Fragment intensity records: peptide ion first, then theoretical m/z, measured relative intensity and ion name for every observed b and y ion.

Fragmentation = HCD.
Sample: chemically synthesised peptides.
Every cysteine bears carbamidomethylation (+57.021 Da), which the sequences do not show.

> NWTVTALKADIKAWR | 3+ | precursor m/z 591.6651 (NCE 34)
175.119 100.0% y1
301.130 35.3% b2
337.211 11.8% y5(2+)
361.198 5.9% y2
402.177 5.9% b3
432.235 29.4% y3
494.290 23.5% y8(2+)
550.832 17.7% y9(2+)
560.330 23.5% y4
586.351 23.5% y10(2+)
636.875 94.1% y11(2+)
673.414 29.4% y5
686.409 35.3% y12(2+)
736.933 52.9% y13(2+)
788.441 29.4% y6
829.972 17.7% y14(2+)
859.478 58.8% y7
987.573 35.3% y8
1100.657 11.8% y9
1272.742 11.8% y11

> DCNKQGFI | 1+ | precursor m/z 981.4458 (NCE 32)
132.102 1.0% y1
276.065 100.0% b2
279.170 3.0% y2
390.108 35.0% b3
464.250 7.0% y4
518.203 33.0% b4
592.345 28.0% y5
646.261 87.0% b5
703.283 25.0% b6
706.388 9.0% y6
850.351 17.0% b7
866.419 6.0% y7

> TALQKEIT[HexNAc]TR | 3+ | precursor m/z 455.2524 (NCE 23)
173.092 66.0% b2
175.119 3.0% y1
276.167 1.0% y2
286.176 11.0% b3
336.190 4.0% b6(2+)
414.235 9.0% b4
475.761 10.0% y6(2+)
539.791 14.0% y7(2+)
542.330 4.0% b5
580.294 29.0% y3
596.333 100.0% y8(2+)
631.851 26.0% y9(2+)
671.372 15.0% b6
693.378 10.0% y4
784.456 5.0% b7
822.420 8.0% y5
950.515 7.0% y6

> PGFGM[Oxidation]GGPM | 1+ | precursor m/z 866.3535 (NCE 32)
155.081 23.0% b2
247.111 100.0% y2
302.150 15.0% b3
304.133 21.0% y3
359.171 30.0% b4
361.154 20.0% y4
506.207 23.0% b5
508.189 8.0% y5
563.228 10.0% b6
565.211 18.0% y6
620.250 19.0% b7
712.279 9.0% y7
717.302 5.0% b8
769.301 7.0% y8

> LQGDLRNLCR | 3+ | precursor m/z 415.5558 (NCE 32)
175.119 8.0% y1
242.150 3.0% b2
335.150 3.0% y2
359.693 2.0% y5(2+)
416.235 100.0% y6(2+)
448.234 3.0% y3
473.748 2.0% y7(2+)
502.259 33.0% y8(2+)
562.277 9.0% y4
566.288 38.0% y9(2+)

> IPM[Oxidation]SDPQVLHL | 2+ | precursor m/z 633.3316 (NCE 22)
269.161 11.1% y2
528.263 5.6% y9(2+)
560.238 11.1% b5
567.784 27.8% b10(2+)
576.790 100.0% y10(2+)
706.425 16.7% y6
997.502 5.6% b9

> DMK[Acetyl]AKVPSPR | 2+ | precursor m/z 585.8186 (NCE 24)
175.119 9.0% y1
247.075 3.0% b2
417.180 62.0% b3
456.257 100.0% y4
462.785 64.0% y8(2+)
488.217 27.0% b4
528.305 79.0% y9(2+)
555.325 60.0% y5
616.312 8.0% b5
683.420 42.0% y6
715.381 53.0% b6
754.457 61.0% y7
899.466 4.0% b8
924.562 13.0% y8

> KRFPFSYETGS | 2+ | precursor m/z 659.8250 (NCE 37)
106.050 33.0% y1
163.071 53.0% y2
264.119 31.0% y3
285.203 32.0% b2
338.700 6.0% b5(2+)
382.216 9.0% b6(2+)
393.162 3.0% y4
432.272 20.0% b3
463.748 18.0% b7(2+)
528.269 18.0% b8(2+)
529.325 5.0% b4
578.793 3.0% b9(2+)
607.304 8.0% b10(2+)
676.393 46.0% b5
763.425 46.0% b6
926.488 56.0% b7
1055.531 100.0% b8
1156.579 6.0% b9
1190.548 8.0% y10
1213.600 5.0% b10

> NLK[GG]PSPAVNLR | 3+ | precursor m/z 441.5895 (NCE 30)
175.119 23.0% y1
228.134 19.0% b2
284.166 3.0% b4(2+)
288.203 9.0% y2
335.206 66.0% y6(2+)
402.246 54.0% y3
470.272 56.0% b3
501.314 100.0% y4
548.317 16.0% y9(2+)
567.325 6.0% b4
572.352 88.0% y5
654.357 17.0% b5
669.404 99.0% y6
756.436 20.0% y7
822.447 10.0% b7
853.489 28.0% y8

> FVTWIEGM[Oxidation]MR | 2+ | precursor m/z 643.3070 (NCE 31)
175.119 14.0% y1
247.144 67.0% b2
348.192 29.0% b3
376.675 1.0% y6(2+)
453.195 4.0% y3
469.715 3.0% y7(2+)
510.216 46.0% y4
520.239 3.0% y8(2+)
534.271 4.0% b4
639.259 89.0% y5
647.355 2.0% b5
752.343 100.0% y6
938.422 45.0% y7
1039.470 81.0% y8
1138.538 3.0% y9